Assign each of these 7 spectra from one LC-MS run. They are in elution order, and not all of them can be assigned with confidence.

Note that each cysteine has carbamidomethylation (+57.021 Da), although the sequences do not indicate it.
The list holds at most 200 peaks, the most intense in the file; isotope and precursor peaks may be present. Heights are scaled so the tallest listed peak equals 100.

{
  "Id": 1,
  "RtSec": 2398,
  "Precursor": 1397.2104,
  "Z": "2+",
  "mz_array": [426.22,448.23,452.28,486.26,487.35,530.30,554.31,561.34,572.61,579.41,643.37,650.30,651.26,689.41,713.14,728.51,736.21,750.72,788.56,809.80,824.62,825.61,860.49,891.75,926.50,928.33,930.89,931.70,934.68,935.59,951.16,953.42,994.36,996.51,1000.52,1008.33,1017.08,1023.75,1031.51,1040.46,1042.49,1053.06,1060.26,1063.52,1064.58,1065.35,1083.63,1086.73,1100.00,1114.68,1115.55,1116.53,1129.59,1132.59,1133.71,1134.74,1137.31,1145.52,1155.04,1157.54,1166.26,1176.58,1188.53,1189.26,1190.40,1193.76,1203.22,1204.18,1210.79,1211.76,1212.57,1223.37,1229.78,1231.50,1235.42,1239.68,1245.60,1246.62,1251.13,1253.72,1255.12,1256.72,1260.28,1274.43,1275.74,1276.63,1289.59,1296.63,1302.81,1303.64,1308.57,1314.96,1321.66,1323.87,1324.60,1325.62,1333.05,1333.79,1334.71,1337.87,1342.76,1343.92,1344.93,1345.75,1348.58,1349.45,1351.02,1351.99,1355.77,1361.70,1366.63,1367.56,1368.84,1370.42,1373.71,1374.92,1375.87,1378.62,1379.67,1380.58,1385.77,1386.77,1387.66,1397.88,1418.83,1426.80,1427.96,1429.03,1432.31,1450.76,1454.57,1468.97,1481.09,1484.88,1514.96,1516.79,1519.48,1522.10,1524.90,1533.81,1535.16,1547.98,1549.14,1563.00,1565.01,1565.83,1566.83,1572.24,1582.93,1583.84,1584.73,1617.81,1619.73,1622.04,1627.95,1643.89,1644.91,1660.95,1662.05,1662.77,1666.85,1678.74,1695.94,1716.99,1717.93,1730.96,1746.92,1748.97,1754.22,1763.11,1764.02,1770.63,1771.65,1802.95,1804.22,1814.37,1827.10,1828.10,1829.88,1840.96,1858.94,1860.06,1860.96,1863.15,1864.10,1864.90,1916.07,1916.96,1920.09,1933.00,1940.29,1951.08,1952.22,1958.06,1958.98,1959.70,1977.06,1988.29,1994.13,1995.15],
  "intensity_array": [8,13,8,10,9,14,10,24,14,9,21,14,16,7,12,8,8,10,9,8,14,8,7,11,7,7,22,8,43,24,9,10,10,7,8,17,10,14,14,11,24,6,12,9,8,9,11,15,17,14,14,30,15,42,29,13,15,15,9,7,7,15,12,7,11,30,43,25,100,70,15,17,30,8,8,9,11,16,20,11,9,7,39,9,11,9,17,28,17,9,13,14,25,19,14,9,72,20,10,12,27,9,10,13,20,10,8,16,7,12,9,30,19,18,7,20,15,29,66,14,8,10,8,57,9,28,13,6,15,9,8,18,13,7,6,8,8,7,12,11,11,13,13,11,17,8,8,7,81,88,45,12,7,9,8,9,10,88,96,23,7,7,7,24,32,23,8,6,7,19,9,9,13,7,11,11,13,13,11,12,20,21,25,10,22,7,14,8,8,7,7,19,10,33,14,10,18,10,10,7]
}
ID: GMVLCKPGSTTPHTDFEGQVYVLKK picked at isotope +1
How sure: probable, 90%
Calculated monoisotopic mass: 2791.4037 Da; Protein: Elongation factor Tu (tuf, U1G9Y4); Species: Cutibacterium granulosum
Matched peaks: 934.68 = y8, 1210.79 = y10 +FE, 1426.80 = y12 +TD, 1660.95 = y14 +PH, 1863.15 = y16 +TT, 1116.53 = y20 2+, 1302.81 = y23 2+ +VLC, 561.34 = b5, 689.41 = b6 +K, 1031.51 = b10, 1132.59 = b11 +T, 1229.78 = b12 +P, 1582.93 = b15 +HTD, 1858.94 = b17 +FE, 1203.22 = b22 2+, 1193.76 = y10-NH3, 1643.89 = y14-NH3, 1933.00 = y17-NH3, 1114.68 = b11-H2O, 1450.76 = b14-NH3, 1840.96 = b17-H2O, 935.59 = y8 iso1, 1133.71 = b11 iso1, 1211.76 = y10 iso1, 1427.96 = y12 iso1, 1583.84 = b15 iso1, 1644.91 = y14-NH3 iso1, 1662.05 = y14 iso1, 1860.06 = b17 iso1

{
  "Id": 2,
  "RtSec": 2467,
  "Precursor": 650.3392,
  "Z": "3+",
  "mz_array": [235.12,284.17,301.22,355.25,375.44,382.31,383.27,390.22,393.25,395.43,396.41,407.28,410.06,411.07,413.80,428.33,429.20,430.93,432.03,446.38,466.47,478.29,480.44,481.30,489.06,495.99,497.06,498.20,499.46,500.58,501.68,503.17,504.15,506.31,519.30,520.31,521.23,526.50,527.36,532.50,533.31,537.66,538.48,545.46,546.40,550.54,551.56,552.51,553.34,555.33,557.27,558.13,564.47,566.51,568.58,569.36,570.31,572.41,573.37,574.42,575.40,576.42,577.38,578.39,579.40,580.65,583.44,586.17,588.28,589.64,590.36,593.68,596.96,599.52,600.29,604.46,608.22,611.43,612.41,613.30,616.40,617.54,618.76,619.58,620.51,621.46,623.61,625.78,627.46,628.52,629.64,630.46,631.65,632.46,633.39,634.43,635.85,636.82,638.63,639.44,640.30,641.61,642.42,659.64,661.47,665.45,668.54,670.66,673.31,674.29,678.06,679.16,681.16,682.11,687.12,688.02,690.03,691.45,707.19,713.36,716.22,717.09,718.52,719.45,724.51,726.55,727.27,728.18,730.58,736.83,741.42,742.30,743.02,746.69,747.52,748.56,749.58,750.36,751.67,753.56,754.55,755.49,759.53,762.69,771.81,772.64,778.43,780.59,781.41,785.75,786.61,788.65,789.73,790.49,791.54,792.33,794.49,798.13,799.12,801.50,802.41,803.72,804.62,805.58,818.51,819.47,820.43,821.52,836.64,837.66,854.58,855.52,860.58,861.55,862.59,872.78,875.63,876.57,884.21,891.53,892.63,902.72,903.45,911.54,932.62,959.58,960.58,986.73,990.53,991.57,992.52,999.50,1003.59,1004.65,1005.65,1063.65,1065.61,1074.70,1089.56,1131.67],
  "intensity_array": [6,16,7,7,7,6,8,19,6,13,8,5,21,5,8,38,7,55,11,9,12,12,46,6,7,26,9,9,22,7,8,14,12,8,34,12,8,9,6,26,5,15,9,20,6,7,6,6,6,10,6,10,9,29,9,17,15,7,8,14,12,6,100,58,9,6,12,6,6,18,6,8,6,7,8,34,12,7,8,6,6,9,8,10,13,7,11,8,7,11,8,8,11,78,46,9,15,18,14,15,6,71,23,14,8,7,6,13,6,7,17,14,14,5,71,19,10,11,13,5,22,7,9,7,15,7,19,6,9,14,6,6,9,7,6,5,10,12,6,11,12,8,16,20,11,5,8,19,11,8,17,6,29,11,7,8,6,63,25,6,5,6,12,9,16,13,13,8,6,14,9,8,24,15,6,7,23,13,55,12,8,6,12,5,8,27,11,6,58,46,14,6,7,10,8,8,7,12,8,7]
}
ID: RLHAVPDAVN[Deamidated]GWLESQR
How sure: secure, 98%
Calculated monoisotopic mass: 1947.9915 Da
Matched peaks: 390.22 = y3 +SQR, 519.30 = y4 +E, 632.46 = y5 +L, 818.51 = y6 +W, 990.53 = y8 +N[Deamidated]G, 495.99 = y8 2+, 1089.56 = y9 +V, 545.46 = y9 2+, 638.63 = y11 2+ +DA, 687.12 = y12 2+ +P, 407.28 = b3 +RLH, 478.29 = b4 +A, 577.38 = b5 +V, 395.43 = b7 2+ +PD, 860.58 = b8 +A, 430.93 = b8 2+, 959.58 = b9 +V, 480.44 = b9 2+, 1074.70 = b10 +N[Deamidated], 1131.67 = b11 +G, 566.51 = b11 2+, 659.64 = b12 2+ +W, 780.59 = b14 2+ +LE, 520.31 = y4 iso1, 861.55 = b8 iso1, 960.58 = b9 iso1, 991.57 = y8 iso1

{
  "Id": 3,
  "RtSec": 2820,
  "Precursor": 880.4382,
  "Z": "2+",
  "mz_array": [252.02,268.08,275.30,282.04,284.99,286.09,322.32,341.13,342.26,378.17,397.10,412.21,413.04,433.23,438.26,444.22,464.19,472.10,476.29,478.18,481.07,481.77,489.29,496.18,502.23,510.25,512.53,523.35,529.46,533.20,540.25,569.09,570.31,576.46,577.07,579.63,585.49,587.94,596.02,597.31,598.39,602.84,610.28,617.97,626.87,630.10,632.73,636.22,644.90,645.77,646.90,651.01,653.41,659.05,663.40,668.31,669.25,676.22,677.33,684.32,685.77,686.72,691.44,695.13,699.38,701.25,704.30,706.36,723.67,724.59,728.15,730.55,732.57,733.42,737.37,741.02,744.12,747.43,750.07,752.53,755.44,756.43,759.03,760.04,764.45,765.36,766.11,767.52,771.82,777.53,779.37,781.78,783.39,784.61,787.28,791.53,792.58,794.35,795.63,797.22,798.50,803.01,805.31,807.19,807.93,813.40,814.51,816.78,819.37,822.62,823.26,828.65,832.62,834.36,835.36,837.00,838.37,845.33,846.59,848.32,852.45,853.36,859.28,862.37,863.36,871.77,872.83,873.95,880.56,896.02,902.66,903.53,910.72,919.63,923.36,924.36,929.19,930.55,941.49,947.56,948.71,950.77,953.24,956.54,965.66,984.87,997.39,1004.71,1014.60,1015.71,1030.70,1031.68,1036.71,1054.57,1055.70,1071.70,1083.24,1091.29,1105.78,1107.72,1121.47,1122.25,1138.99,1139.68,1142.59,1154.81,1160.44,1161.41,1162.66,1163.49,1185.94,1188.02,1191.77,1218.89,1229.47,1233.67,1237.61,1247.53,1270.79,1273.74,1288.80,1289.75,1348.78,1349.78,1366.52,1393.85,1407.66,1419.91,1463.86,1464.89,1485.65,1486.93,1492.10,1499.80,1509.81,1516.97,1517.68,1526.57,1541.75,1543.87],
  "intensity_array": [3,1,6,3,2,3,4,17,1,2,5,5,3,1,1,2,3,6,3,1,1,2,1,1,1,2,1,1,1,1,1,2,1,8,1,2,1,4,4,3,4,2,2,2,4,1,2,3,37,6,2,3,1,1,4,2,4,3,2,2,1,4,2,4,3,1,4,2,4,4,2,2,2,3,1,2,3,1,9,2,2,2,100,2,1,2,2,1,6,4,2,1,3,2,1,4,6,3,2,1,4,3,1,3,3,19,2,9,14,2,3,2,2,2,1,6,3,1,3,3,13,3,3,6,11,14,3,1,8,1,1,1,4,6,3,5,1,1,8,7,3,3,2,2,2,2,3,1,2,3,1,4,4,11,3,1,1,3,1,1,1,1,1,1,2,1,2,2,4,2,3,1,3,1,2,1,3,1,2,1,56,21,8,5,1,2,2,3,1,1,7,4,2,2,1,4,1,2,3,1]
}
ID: GWPMPHLQGSASVHGAK
How sure: secure, 99%
Calculated monoisotopic mass: 1758.8624 Da
Matched peaks: 275.30 = y3 +GAK, 412.21 = y4 +H, 598.39 = y6 +SV, 813.40 = y9 +GSA, 941.49 = y10 +Q, 1054.57 = y11 +L, 1288.80 = y13 +PH, 644.90 = y13 2+, 759.03 = y15 2+ +PM, 341.13 = b3 +GWP, 819.37 = b7, 947.56 = b8 +Q, 1162.66 = b11 +GSA, 1348.78 = b13 +SV, 1485.65 = b14 +H, 750.07 = y15-H2O 2+, 871.77 = parent-H2O 2+, 814.51 = y9 iso1, 948.71 = b8 iso1, 1055.70 = y11 iso1, 1163.49 = b11 iso1, 1289.75 = y13 iso1, 1349.78 = b13 iso1

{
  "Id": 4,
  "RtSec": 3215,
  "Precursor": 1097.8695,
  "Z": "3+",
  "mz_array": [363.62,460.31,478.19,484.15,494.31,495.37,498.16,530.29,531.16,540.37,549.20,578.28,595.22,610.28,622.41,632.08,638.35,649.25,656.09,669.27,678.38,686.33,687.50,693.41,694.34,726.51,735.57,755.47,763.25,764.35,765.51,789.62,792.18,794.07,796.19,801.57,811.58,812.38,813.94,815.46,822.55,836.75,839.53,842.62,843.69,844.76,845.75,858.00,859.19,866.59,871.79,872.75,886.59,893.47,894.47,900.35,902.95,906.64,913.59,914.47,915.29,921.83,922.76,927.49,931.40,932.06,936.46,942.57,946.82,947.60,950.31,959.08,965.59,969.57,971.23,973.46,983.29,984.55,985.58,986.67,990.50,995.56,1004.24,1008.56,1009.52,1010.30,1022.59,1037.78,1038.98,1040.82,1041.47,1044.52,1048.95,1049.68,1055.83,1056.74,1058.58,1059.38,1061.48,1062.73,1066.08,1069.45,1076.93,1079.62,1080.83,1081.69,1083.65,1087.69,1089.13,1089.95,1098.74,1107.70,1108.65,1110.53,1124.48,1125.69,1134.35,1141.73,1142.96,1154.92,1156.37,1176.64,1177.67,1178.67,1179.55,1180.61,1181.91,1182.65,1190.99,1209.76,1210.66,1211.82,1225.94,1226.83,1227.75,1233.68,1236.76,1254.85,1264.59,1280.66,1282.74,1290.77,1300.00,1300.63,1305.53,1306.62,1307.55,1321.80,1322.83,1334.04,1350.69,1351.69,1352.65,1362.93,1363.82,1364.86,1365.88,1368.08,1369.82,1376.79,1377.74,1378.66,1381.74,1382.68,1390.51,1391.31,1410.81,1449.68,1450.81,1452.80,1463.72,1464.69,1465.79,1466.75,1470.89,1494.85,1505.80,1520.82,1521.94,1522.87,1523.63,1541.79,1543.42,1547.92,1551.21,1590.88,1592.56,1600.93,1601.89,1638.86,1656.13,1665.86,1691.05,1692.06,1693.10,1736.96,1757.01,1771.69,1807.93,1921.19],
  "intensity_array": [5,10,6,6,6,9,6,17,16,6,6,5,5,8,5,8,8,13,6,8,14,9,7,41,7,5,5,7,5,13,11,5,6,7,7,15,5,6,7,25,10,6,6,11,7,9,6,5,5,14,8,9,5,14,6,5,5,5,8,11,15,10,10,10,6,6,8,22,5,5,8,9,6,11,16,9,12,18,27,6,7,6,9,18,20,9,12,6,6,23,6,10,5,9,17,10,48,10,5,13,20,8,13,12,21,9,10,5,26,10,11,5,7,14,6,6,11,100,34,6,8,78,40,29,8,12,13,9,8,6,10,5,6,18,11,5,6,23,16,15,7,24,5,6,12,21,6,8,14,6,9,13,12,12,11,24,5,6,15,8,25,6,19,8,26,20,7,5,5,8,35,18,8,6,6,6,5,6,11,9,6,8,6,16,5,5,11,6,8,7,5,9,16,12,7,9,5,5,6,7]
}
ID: LLATLHDEN[Deamidated]GDVAVAGLHSAEPASVEYPEER picked at isotope +1
How sure: probable, 90%
Calculated monoisotopic mass: 3289.5739 Da; Protein: Peptidase M20 dimerisation domain-containing protein (L860_00695, A0A9X5LVP6); Species: Cutibacterium granulosum
Matched peaks: 530.29 = y4, 693.41 = y5 +Y, 822.55 = y6 +E, 1079.62 = y9 +ASV, 1176.64 = y10 +P, 1305.53 = y11 +E, 1376.79 = y12 +A, 1463.72 = y13 +S, 1600.93 = y14 +H, 971.23 = y18 2+, 1321.80 = y25 2+, 1390.51 = y26 2+ +H, 764.35 = b7, 893.47 = b8 +E, 1180.61 = b11 +N[Deamidated]GD, 1350.69 = b13 +VA, 1449.68 = b14 +V, 1520.82 = b15 +A, 789.62 = b16 2+ +G, 1691.05 = b17 +L, 914.47 = b18 2+ +H, 1008.56 = y8 or b9, 1141.73 = y22 2+ or b23 2+, 694.34 = y5 iso1, 894.47 = b8 iso1, 1177.67 = y10 iso1, 1450.81 = b14 iso1, 1464.69 = y13 iso1, 1692.06 = b17 iso1

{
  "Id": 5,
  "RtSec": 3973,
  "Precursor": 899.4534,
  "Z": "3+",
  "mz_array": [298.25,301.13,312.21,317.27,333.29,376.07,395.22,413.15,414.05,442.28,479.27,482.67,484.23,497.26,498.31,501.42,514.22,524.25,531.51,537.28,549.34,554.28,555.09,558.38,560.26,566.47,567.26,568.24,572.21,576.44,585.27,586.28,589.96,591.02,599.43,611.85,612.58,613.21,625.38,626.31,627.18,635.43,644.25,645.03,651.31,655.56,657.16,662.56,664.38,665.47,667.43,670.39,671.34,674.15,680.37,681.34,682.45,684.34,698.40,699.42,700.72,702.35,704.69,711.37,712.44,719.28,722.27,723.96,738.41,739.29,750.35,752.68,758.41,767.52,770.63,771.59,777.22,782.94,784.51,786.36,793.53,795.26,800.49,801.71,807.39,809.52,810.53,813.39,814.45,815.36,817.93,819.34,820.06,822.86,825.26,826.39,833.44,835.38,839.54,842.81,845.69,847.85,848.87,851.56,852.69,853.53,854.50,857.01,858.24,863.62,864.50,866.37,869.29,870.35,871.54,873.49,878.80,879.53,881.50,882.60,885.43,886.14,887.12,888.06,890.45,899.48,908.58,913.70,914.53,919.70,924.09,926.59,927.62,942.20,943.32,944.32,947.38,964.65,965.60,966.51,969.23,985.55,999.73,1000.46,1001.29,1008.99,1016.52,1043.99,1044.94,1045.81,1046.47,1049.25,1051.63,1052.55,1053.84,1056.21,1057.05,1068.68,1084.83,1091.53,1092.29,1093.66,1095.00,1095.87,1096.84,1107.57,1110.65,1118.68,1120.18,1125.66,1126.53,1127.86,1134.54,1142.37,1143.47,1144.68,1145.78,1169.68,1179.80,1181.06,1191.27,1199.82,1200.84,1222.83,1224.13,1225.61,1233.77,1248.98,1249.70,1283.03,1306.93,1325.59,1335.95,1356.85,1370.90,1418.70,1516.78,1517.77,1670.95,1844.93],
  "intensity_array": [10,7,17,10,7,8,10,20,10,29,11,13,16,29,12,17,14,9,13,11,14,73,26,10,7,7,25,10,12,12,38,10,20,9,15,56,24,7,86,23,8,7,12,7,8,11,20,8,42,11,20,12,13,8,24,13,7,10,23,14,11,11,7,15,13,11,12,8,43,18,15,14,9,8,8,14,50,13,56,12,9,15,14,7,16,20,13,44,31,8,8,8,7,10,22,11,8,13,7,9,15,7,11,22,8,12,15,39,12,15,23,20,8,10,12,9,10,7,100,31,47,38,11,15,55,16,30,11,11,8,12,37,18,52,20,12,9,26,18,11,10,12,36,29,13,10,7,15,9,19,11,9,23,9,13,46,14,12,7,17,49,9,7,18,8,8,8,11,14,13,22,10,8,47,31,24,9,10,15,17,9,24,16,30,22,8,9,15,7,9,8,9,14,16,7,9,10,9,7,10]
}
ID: TPVDTALDLGCGCGVQSLLLAGHANR picked at isotope +1
How sure: secure, 99%
Calculated monoisotopic mass: 2694.3218 Da
Matched peaks: 497.26 = y4, 554.28 = y5 +G, 625.38 = y6 +A, 738.41 = y7 +L, 851.56 = y8 +L, 964.65 = y9 +L, 1051.63 = y10 +S, 1179.80 = y11 +Q, 777.22 = y15 2+, 857.01 = y16 2+ +C, 885.43 = y17 2+ +G, 942.20 = y18 2+ +L, 999.73 = y19 2+ +D, 1056.21 = y20 2+ +L, 704.69 = y20 3+, 1142.37 = y22 2+ +TA, 1199.82 = y23 2+ +D, 298.25 = b3 +TPV, 413.15 = b4 +D, 514.22 = b5 +T, 585.27 = b6 +A, 698.40 = b7 +L, 813.39 = b8 +D, 926.59 = b9 +L, 822.86 = b16 2+, 866.37 = b17 2+ +S, 1844.93 = b18 +L, 479.27 = y4-H2O, 537.28 = y5-NH3, 847.85 = y16-H2O 2+, 395.22 = b4-H2O, 567.26 = b6-H2O, 680.37 = b7-H2O, 833.44 = y8-H2O or y24 3+, 498.31 = y4 iso1, 555.09 = y5 iso1, 568.24 = b6-H2O iso1, 586.28 = b6 iso1, 626.31 = y6 iso1, 681.34 = b7-H2O iso1, 699.42 = b7 iso1, 739.29 = y7 iso1, 852.69 = y8 iso1, 927.62 = b9 iso1, 965.60 = y9 iso1, 1052.55 = y10 iso1

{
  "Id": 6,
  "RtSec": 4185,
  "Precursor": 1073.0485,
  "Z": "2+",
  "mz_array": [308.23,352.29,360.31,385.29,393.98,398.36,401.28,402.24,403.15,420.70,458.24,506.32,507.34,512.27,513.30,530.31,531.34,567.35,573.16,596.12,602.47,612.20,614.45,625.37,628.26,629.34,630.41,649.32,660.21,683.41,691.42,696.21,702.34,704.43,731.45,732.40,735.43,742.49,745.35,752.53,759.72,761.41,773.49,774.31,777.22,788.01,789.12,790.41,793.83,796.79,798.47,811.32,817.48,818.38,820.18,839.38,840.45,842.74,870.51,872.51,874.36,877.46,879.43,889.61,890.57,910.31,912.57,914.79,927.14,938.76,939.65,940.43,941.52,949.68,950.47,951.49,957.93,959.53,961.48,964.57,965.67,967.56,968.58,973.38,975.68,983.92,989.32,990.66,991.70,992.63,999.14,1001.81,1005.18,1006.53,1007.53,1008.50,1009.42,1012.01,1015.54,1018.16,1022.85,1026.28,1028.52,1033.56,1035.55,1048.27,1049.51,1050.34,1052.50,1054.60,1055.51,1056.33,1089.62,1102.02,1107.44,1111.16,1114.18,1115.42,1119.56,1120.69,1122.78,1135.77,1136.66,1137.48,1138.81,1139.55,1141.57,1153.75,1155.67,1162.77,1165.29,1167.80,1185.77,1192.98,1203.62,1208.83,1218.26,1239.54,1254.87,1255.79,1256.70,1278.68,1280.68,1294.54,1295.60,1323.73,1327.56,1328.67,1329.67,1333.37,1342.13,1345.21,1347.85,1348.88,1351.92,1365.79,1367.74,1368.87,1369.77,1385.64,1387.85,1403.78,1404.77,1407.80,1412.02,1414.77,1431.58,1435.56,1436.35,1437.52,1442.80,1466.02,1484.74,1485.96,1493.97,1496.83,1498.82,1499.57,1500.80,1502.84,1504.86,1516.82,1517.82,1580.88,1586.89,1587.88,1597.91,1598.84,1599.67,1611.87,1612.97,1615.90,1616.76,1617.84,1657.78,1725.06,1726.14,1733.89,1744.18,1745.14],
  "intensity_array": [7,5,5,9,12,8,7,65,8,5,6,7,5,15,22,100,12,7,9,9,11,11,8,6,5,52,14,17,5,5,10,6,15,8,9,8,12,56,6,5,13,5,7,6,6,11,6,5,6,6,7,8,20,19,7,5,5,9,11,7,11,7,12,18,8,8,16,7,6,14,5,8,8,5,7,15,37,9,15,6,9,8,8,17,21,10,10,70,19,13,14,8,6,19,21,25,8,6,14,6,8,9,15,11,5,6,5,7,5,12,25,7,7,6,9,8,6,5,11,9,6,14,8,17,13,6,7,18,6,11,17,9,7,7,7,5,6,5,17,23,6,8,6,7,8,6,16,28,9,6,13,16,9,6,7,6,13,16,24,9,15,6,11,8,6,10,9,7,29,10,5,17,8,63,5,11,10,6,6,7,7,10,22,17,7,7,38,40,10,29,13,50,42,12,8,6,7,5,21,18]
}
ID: SYGLLDQNTYTFLVKPTAN
How sure: secure, 99%
Calculated monoisotopic mass: 2144.0790 Da; Protein: Large ribosomal subunit protein uL23 (rplW, U1ETM8); Species: Cutibacterium granulosum
Matched peaks: 402.24 = y4, 530.31 = y5 +K, 629.34 = y6 +V, 742.49 = y7 +L, 889.61 = y8 +F, 990.66 = y9 +T, 1153.75 = y10 +Y, 1254.87 = y11 +T, 1368.87 = y12 +N, 1496.83 = y13 +Q, 1611.87 = y14 +D, 308.23 = b3 +SYG, 649.32 = b6 +LLD, 1155.67 = b10, 1403.78 = b12 +TF, 1516.82 = b13 +L, 1615.90 = b14 +V, 513.30 = y5-NH3, 874.36 = b8-NH3, 1137.48 = b10-H2O, 1239.54 = b11-NH3, 1385.64 = b12-H2O, 1498.82 = b13-H2O, 1597.91 = b14-H2O, 506.32 = a5, 964.57 = a9, 403.15 = y4 iso1, 531.34 = y5 iso1, 630.41 = y6 iso1, 890.57 = y8 iso1, 991.70 = y9 iso1, 1598.84 = b14-H2O iso1, 1612.97 = y14 iso1, 1616.76 = b14 iso1

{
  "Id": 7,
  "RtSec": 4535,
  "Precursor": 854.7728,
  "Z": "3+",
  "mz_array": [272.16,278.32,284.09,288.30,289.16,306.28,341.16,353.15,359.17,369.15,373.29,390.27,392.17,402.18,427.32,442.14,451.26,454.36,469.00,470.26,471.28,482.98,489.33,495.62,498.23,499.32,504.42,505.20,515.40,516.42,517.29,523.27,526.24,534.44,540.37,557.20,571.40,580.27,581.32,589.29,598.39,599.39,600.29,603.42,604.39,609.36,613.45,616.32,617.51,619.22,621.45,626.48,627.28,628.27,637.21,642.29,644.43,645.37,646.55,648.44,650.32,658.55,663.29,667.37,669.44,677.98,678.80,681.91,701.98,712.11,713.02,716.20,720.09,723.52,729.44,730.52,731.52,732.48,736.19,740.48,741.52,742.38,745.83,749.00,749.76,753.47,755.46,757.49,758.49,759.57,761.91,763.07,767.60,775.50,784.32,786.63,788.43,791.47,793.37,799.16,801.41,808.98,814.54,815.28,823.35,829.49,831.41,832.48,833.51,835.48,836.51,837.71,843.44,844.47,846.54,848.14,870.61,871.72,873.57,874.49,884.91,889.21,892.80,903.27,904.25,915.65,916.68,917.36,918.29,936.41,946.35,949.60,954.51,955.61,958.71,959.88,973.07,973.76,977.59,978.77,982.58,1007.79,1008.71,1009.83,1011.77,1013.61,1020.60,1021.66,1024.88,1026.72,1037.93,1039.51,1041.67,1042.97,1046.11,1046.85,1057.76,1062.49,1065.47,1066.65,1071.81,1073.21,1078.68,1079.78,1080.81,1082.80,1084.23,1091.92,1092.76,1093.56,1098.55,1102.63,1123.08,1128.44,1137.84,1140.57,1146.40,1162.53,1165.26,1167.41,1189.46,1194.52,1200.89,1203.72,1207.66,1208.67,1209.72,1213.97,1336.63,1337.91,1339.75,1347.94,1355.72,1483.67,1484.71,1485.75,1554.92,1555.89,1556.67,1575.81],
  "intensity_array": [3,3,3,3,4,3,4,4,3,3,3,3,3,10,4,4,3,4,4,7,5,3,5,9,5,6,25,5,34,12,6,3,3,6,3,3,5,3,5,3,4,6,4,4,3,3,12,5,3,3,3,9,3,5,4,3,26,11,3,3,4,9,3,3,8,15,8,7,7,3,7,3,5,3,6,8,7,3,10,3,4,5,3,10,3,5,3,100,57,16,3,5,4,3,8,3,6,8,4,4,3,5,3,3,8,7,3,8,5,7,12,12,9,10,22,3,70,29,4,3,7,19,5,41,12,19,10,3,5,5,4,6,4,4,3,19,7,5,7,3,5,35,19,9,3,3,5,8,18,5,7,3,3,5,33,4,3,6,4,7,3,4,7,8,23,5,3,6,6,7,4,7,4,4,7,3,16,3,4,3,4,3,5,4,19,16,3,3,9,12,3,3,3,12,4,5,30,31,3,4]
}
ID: GTISLSFRDDDEFAHLLELLNR picked at isotope +1
How sure: outside chance, 25%
Next best: GTISLSFRDDDEFAHLLELLN[Deamidated]R - outside chance, 10%
Matched peaks for the first candidate: 289.16 = y2 +NR, 402.18 = y3 +L, 515.40 = y4 +L, 644.43 = y5 +E, 757.49 = y6 +L, 870.61 = y7 +L, 1007.79 = y8 +H, 504.42 = y8 2+, 1078.68 = y9 +A, 677.98 = y11 2+ +EF, 359.17 = b4, 977.59 = b9, 1207.66 = b11 +DD, 1336.63 = b12 +E, 1483.67 = b13 +F, 846.54 = b15 2+ +AH, 903.27 = b16 2+ +L, 959.88 = b17 2+ +L, 1080.81 = b19 2+ +EL, 626.48 = y5-H2O, 844.47 = b8-H2O, 613.45 = y10 2+ or y15-H2O 3+, 516.42 = y4 iso1, 627.28 = y5-H2O iso1, 645.37 = y5 iso1, 758.49 = y6 iso1, 871.72 = y7 iso1, 978.77 = b9 iso1, 1008.71 = y8 iso1, 1208.67 = b11 iso1, 1484.71 = b13 iso1

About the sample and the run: Species of origin: Cutibacterium granulosum DSM 20700. Proteins were digested with trypsin. MS/MS on Orbitrap Fusion Lumos, fragmentation by CID. Fragment tolerance: 0.5 m/z.